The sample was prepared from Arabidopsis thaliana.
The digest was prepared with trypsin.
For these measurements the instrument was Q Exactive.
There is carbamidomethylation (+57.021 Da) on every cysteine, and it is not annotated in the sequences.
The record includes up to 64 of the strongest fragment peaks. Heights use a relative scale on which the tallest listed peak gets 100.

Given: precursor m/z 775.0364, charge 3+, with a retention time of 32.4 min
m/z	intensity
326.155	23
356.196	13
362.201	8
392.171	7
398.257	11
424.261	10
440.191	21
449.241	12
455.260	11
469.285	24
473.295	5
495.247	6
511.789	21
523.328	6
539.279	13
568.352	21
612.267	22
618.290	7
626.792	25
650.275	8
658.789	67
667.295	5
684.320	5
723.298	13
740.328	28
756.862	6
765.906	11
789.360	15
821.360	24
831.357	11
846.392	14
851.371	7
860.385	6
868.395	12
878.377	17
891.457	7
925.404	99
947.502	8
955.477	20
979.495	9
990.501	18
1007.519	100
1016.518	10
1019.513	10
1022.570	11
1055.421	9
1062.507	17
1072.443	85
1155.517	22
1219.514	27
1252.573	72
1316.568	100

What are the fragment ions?
internal GQVA 356.20, y3 362.20, y4 449.24, b5 469.29, b6 568.35, y5 612.27, y11-CH4SO^2 626.79, y11-NH3^2 650.28, y11^2 658.79, y6-NH3 723.30, y6 740.33, y15-CH4SO^2 789.36, y15^2 821.36, y7-NH3 851.37, y7 868.40, y17^2 878.38, y8 925.40, b12-NH3 990.50, b12 1007.52, y9-NH3 1055.42, y9 1072.44, y10-CH4SO 1155.52, y10 1219.51, y11-CH4SO 1252.57, y11 1316.57

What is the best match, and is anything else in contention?
IGQVAVGGPGGNPFM[+15.9949]GQQM[+31.9898]SSQK
Probability: 90%